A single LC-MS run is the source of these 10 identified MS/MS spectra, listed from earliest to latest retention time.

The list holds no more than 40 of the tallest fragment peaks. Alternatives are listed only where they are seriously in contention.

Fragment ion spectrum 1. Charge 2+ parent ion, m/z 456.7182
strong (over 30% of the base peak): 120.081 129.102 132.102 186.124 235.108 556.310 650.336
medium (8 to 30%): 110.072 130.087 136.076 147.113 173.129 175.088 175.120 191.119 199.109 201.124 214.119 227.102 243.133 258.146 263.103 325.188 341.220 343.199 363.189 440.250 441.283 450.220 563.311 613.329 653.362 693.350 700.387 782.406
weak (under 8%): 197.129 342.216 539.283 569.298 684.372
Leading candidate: DFSLSSEK
Confidence: firm, 99%
Mods: none
Calculated monoisotopic mass: 911.4236 Da
Bond coverage: 4 of 7
Marked peaks:
- imm F, 120.081
- y1-H2O, 129.102
- y1-NH3, 130.087
- y1, 147.113
- a2, 235.108
- y2-H2O, 258.146
- b2, 263.103
- y3, 363.189
- y4, 450.220
- y6, 650.336

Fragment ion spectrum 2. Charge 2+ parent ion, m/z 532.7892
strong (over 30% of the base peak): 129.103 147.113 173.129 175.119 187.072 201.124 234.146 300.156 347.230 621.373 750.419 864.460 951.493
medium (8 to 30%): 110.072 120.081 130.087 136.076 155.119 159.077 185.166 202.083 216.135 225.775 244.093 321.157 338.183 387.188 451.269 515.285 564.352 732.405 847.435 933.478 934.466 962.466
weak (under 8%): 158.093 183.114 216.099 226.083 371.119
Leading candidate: LSNEGLIYR
Confidence: firm, 99%
Mods: none
Calculated monoisotopic mass: 1063.5662 Da
Bond coverage: 8 of 8
Marked peaks:
- imm Y, 136.076
- y1-NH3, 158.093
- internal EG-CO, 159.077
- a2, 173.129
- y1, 175.119
- b2-H2O, 183.114
- internal EG, 187.072
- b2, 201.124
- internal SN, 202.083
- internal NE-CO, 216.099
- internal NE-H2O, 226.083
- internal NE, 244.093
- internal EGL, 300.156
- y2-NH3, 321.157
- y2, 338.183
- y3, 451.269
- y4, 564.352
- y5, 621.373
- y6-H2O, 732.405
- y6, 750.419
- y7-NH3, 847.435
- y7, 864.460
- y8-H2O, 933.478
- y8-NH3, 934.466
- y8, 951.493

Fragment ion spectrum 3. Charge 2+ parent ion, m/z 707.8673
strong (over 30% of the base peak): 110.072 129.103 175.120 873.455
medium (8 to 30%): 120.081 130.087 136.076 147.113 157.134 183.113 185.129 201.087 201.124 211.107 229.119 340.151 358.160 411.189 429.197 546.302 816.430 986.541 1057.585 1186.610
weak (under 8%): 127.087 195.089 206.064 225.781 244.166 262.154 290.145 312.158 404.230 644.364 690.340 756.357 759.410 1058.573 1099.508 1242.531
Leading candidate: EVEAIGGNVAAAASR
Confidence: firm, 99%
Mods: none
Calculated monoisotopic mass: 1413.7212 Da
Bond coverage: 10 of 14
Marked peaks:
- internal AI-CO, 157.134
- y1, 175.120
- internal AI, 185.129
- internal EA, 201.087
- a2, 201.124
- b2-H2O, 211.107
- b2, 229.119
- y2, 262.154
- b3-H2O, 340.151
- b3, 358.160
- y4, 404.230
- b4-H2O, 411.189
- b4, 429.197
- y6, 546.302
- y8, 759.410
- y9, 816.430
- y10, 873.455
- y11, 986.541
- y12, 1057.585
- y13, 1186.610

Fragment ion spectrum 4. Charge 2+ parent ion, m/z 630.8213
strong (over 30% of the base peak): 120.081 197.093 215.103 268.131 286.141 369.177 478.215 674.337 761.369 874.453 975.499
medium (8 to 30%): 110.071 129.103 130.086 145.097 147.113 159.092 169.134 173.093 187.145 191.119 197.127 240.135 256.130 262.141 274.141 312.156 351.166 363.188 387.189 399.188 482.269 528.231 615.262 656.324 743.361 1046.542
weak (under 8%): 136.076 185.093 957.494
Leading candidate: [+42.0106]-ATATLSPVDTDK
Confidence: firm, 99%
Mods: acetylation on the N-terminus
Calculated monoisotopic mass: 1259.6245 Da
Bond coverage: 9 of 11
Marked peaks:
- y1-H2O, 129.103
- y1-NH3, 130.086
- internal TA-CO, 145.097
- y1, 147.113
- internal PV-CO, 169.134
- internal TA, 173.093
- internal SP, 185.093
- b2-H2O, 197.093
- internal PV, 197.127
- b2, 215.103
- internal TAT-H2O, 256.130
- y2, 262.141
- b3-H2O, 268.131
- internal TAT, 274.141
- b3, 286.141
- internal PVD, 312.156
- y3, 363.188
- b4-H2O, 369.177
- b4, 387.189
- internal SPVD, 399.188
- y4, 478.215
- internal PVDTD, 528.231
- y6-H2O, 656.324
- y6, 674.337
- y7-H2O, 743.361
- y7, 761.369
- y8, 874.453
- y9-H2O, 957.494
- y9, 975.499
- y10, 1046.542

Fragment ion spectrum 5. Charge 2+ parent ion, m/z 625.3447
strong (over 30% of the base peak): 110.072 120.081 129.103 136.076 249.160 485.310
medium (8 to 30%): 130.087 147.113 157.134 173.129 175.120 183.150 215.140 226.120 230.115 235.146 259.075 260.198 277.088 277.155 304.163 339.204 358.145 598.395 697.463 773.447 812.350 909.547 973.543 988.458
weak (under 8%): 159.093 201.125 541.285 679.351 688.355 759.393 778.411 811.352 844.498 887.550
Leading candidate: YLEM[+15.9949]VLPQIK
Confidence: good, 95%
Mods: oxidation on M4
Calculated monoisotopic mass: 1248.6788 Da
Bond coverage: 7 of 9
Marked peaks:
- y1-H2O, 129.103
- y1-NH3, 130.087
- imm Y, 136.076
- y1, 147.113
- internal PQ, 226.120
- a2, 249.160
- internal EM[+15.9949]-H2O, 259.075
- y2, 260.198
- internal EM[+15.9949], 277.088
- b2, 277.155
- internal LPQ, 339.204
- y4, 485.310
- y5, 598.395
- y6, 697.463
- y7, 844.498
- y8-CH4SO, 909.547
- y8, 973.543

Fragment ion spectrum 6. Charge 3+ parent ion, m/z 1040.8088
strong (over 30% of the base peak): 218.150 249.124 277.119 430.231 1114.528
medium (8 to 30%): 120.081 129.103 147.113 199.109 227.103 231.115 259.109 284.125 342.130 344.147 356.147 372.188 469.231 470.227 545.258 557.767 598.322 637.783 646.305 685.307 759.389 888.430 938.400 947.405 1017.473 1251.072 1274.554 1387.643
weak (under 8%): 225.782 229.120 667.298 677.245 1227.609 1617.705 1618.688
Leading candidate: EFIDDPEDKKPEGYDDIPEEITDPDAK
Confidence: good, 90%
Mods: none
Calculated monoisotopic mass: 3119.3983 Da
Bond coverage: 12 of 26
Marked peaks:
- imm F, 120.081
- y1-H2O, 129.103
- y1, 147.113
- internal PE-CO, 199.109
- y2, 218.150
- internal PE, 227.103
- internal ID, 229.120
- a2, 249.124
- b2-H2O, 259.109
- b2, 277.119
- internal PEG, 284.125
- internal DPE, 342.130
- internal IDD, 344.147
- internal PEE, 356.147
- b3-H2O, 372.188
- y4, 430.231
- internal IPEE, 469.231
- internal PEDK, 470.227
- y5, 545.258
- y10++, 557.767
- internal PEDKK, 598.322
- y6, 646.305
- internal PEGYDD, 677.245
- internal PEEITD, 685.307
- y7, 759.389
- y8, 888.430
- b16-H2O++, 938.400
- b16++, 947.405
- y9, 1017.473
- y10, 1114.528
- y11, 1227.609
- y22++, 1251.072

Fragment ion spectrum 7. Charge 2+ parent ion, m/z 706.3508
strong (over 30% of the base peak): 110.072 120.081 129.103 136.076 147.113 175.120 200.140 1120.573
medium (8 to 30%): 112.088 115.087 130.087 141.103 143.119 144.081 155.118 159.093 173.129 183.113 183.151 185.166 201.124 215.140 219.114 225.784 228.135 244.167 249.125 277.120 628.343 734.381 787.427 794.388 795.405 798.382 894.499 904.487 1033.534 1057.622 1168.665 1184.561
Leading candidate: NLSEAVM[+15.9949]ELAYR
Confidence: good, 90%
Mods: oxidation on M7
Calculated monoisotopic mass: 1410.6813 Da
Bond coverage: 3 of 11
Marked peaks:
- imm R-NH3, 112.088
- imm Y, 136.076
- y1, 175.120
- a2, 200.140
- b2, 228.135
- y6-CH4SO, 734.381
- y6, 798.382
- y8-CH4SO, 904.487
- y9-CH4SO, 1033.534
- y10, 1184.561

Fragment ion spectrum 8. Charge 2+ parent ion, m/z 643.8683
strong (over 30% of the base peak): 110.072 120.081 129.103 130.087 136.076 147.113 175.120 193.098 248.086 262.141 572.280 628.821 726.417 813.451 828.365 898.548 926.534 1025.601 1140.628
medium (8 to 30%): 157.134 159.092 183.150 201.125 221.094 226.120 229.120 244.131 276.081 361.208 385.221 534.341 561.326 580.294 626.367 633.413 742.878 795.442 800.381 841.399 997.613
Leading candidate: RIDLLDSLVDK
Confidence: firm, 99%
Mods: none
Calculated monoisotopic mass: 1285.7242 Da
Bond coverage: 6 of 10
Marked peaks:
- y1-H2O, 129.103
- y1-NH3, 130.087
- y1, 147.113
- internal SL, 201.125
- internal ID, 229.120
- y2-H2O, 244.131
- y2, 262.141
- y3, 361.208
- b3, 385.221
- y5, 561.326
- b6, 726.417
- b7-H2O, 795.442
- b7, 813.451
- b8, 926.534
- a9, 997.613
- b9, 1025.601
- b10, 1140.628

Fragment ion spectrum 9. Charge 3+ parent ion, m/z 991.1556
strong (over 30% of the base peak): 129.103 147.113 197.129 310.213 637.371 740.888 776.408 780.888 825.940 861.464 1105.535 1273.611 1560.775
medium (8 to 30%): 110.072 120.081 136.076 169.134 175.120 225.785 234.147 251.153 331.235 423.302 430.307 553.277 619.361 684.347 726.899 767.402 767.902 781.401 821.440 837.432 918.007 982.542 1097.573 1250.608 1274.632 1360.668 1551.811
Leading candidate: HITATLPQADSDITFSPAPSGSDLESVSK
Confidence: good, 90%
Mods: none
Calculated monoisotopic mass: 2970.4458 Da
Bond coverage: 7 of 28
Marked peaks:
- imm H, 110.072
- imm F, 120.081
- y1-H2O, 129.103
- y1, 147.113
- y2, 234.147
- b2, 251.153
- y11++, 553.277
- b6-H2O, 619.361
- b6, 637.371
- y11, 1105.535
- b12, 1250.608
- y14, 1360.668

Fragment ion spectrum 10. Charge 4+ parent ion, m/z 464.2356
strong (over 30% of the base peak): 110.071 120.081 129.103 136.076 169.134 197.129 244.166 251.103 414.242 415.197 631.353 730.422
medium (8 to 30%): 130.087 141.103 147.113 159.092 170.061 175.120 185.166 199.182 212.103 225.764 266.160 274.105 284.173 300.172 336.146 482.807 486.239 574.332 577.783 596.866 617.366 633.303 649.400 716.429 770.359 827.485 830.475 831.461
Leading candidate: LWDALTGDVLHSFDHK
Confidence: firm, 99%
Mods: none
Calculated monoisotopic mass: 1852.9108 Da
Bond coverage: 8 of 15
Marked peaks:
- imm H, 110.071
- imm F, 120.081
- y1-H2O, 129.103
- y1-NH3, 130.087
- y1, 147.113
- imm W, 159.092
- y2-H2O, 266.160
- internal TGD, 274.105
- y2, 284.173
- b2, 300.172
- b3, 415.197
- b4, 486.239
- y10++, 577.783
- y5, 633.303
- y6, 770.359

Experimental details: Digestion: trypsin. Fragmentation used: HCD.